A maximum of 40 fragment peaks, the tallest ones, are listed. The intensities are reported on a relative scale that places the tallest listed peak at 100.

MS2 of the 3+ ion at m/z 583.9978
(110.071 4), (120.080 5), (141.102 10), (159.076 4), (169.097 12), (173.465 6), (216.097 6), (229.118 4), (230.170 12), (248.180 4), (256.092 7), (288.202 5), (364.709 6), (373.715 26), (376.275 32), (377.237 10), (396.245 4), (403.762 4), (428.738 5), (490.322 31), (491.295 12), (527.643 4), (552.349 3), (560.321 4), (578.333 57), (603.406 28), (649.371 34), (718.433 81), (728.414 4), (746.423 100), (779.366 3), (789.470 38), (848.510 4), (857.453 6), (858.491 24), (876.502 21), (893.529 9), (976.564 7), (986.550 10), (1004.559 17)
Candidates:
1) [TMT6plex]-FIIN[Deamidated]ASQPASDK[TMT6plex] (near certain)
PTMs: a TMT 6/10/11-plex tag on the N-terminus, deamidation on N4 and a TMT 6/10/11-plex tag on K12
Formula: C73[13C]8H130N16[15N]2O24
Precursor error: +0.1 ppm
Share of listed intensity explained: 90%
Bonds covered: 10 of 11
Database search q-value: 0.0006
Precursor neutral mass: 1748.972 Da
Ion assignments:
(110.071 4) [?], (120.080 5) [immonium F], (141.102 10) [int. PA-CO], (159.076 4) [int. AS], (169.097 12) [int. PA], (173.465 6) [?], (216.097 6) [int. SQ], (229.118 4) [int. IN[Deamidated]], (230.170 12) [whole tag], (248.180 4) [?], (256.092 7) [?], (288.202 5) [?], (364.709 6) [y5-H2O++], (373.715 26) [y5++], (376.275 32) [y1], (377.237 10) [b1], (396.245 4) [?], (403.762 4) [?], (428.738 5) [y6-H2O++], (490.322 31) [b2], (491.295 12) [?], (527.643 4) [?], (552.349 3) [?], (560.321 4) [y3-H2O], (578.333 57) [y3], (603.406 28) [b3], (649.371 34) [y4], (718.433 81) [b4], (728.414 4) [y5-H2O], (746.423 100) [y5], (779.366 3) [?], (789.470 38) [b5], (848.510 4) [a6], (857.453 6) [y6-NH3], (858.491 24) [b6-H2O], (876.502 21) [b6], (893.529 9) [?], (976.564 7) [a7], (986.550 10) [b7-H2O], (1004.559 17) [b7]

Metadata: Species sampled: Thermochaetoides thermophila. Recorded for this sample: strain: CGMCC 3.17990; material: mycelium; medium: CCM medium; time: 3 days growth; temperature: 30, 50 and 55 °C mixed in one TMT set; fraction: 2. The peptides result from digestion with trypsin. How were the spectra acquired? On Q Exactive Plus, using HCD.